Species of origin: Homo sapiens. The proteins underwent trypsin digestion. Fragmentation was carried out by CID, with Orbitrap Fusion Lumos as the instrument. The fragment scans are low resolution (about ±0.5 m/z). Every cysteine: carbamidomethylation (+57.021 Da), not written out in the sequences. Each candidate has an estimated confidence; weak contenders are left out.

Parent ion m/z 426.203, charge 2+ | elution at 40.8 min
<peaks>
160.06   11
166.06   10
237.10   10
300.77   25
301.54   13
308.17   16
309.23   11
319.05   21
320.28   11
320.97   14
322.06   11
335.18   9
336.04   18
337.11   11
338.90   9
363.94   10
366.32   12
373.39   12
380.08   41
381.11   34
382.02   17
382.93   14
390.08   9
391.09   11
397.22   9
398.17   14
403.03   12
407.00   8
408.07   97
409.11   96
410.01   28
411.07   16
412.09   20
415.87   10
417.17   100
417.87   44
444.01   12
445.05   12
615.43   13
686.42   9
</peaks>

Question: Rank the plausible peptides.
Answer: [+27.9949]-HAAENPGK 0.90

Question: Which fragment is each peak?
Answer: 417.17 [precursor-H2O++] | 308.17 [b3+] | 615.43 [y6+] | 166.06 [b1+] | 237.10 [b2+] | 686.42 [y7+]

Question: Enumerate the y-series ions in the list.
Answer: y6 and y7.

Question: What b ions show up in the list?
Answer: b1, b2 and b3.

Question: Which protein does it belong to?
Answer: Heterogeneous nuclear ribonucleoprotein U (HNRNPU, Q00839), residues 517 to 524.

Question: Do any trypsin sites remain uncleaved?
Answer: None present.